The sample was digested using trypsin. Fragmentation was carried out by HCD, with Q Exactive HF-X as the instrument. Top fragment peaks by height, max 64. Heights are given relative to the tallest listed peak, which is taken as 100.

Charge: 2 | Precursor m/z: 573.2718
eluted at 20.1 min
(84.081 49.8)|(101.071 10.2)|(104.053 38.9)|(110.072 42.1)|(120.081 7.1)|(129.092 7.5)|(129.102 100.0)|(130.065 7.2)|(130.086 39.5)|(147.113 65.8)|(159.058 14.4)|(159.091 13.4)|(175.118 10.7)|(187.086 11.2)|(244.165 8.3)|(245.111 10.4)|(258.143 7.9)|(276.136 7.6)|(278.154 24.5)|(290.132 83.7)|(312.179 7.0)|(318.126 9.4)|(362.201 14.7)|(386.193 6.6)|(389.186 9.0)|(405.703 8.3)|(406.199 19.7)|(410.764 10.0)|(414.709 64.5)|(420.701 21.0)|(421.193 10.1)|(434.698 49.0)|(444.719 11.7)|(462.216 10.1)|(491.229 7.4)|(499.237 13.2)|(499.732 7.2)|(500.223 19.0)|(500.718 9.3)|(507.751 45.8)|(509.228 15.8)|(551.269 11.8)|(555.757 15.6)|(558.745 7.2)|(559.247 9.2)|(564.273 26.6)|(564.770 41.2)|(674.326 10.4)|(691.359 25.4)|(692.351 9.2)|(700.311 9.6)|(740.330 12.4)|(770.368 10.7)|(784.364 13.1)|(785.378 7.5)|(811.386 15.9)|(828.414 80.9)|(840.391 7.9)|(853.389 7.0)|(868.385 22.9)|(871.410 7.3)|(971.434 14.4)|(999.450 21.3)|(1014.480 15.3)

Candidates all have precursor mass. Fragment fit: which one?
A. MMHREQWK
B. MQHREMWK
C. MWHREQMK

(C)

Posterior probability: 0.99
What each peak is: {"y1": 147.113, "y2": 278.154, "y5": 691.359, "y6": 828.414, "y6^2": 414.709, "y7": 1014.480, "y7^2": 507.751, "b2": 318.126, "b5": 740.330, "b6": 868.385, "b6^2": 434.698, "b7^2": 500.223, "y1-H2O": 129.102, "y1-NH3": 130.086, "y3-NH3": 389.186, "y5-NH3": 674.326, "y6-NH3": 811.386, "y6-H2O^2": 405.703, "y6-NH3^2": 406.199, "y7-NH3^2": 499.237, "a2": 290.132, "a6": 840.391, "precursor-H2O^2": 564.273, "internal-HREQ": 551.269, "Imm-K-NH3": 84.081, "Imm-Q": 101.071, "Imm-M": 104.053, "Imm-H": 110.072, "Imm-W": 159.091}